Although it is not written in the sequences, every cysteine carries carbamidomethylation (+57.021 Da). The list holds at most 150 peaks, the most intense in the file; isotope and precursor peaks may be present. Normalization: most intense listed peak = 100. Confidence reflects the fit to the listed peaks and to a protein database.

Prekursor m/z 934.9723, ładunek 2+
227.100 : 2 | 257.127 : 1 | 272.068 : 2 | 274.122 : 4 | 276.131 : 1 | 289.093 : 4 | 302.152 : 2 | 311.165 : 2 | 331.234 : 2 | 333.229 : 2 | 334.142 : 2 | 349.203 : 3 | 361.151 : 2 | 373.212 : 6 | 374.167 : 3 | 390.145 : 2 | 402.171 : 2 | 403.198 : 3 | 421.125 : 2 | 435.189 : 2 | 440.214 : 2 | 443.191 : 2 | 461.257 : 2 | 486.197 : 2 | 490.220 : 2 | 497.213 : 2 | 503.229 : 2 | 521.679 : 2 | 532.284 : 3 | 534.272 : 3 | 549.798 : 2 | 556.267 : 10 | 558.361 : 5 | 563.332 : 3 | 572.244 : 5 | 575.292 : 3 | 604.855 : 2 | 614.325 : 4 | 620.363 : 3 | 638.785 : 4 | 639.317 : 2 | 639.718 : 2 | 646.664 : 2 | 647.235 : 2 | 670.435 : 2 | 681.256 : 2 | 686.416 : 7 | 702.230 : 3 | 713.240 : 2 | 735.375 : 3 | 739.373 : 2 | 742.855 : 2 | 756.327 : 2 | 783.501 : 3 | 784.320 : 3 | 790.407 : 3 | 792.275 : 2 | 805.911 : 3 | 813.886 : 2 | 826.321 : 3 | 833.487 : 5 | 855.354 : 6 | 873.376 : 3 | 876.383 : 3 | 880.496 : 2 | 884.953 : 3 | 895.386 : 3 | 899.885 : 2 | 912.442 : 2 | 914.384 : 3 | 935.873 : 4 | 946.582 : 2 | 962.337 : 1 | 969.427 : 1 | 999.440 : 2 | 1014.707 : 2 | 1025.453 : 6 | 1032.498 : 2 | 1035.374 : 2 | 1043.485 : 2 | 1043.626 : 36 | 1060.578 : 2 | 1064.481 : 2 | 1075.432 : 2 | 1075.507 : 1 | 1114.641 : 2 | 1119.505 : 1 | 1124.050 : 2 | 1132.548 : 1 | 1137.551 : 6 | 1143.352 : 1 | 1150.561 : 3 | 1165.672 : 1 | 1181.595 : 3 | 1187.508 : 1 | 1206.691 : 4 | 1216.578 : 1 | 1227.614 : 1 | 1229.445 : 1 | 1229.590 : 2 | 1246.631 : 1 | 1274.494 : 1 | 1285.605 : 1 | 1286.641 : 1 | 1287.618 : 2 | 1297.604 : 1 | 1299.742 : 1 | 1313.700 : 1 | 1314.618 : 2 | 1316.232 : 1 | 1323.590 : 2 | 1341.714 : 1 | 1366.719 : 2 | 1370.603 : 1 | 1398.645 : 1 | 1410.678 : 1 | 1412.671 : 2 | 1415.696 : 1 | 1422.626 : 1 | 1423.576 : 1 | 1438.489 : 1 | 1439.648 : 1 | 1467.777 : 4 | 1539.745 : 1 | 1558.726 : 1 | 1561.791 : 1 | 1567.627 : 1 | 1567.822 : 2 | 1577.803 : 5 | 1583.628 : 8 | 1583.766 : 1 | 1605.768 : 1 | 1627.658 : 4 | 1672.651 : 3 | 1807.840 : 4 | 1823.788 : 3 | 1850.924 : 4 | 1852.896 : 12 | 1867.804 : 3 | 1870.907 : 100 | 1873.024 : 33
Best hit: LCQTCYPLFQQVAIK (99%)
Mass error: -1.3 ppm
Matched intensity: 17%
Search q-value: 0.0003
Source protein: Osteopetrosis-associated transmembrane protein 1 (Ostm1, Q8BGT0)
Position in protein: 115-129
Organism: Mus musculus
Measured neutral mass: 1867.930 Da
Ions assigned:
331.234 → y3
558.361 → y5
686.416 → y6
833.487 → y7
946.582 → y8
1043.626 → y9
1206.691 → y10
1366.719 → y11
1467.777 → y12
274.122 → b2
503.229 → b4
826.321 → b6
1439.648 → b11
1577.803 → y13-18
486.197 → b4-17
1422.626 → b11-17

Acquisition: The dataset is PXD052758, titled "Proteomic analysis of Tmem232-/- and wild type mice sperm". Material from Mus musculus was analysed. Sample details: material: sperm from caudal epididymis; time: 8 weeks old; multiplexed genotypes: Tmem232 knockout and wild type. Digestion was done with trypsin. Spectrometer: timsTOF Pro. Note that fragments of known charge are reported as if singly charged.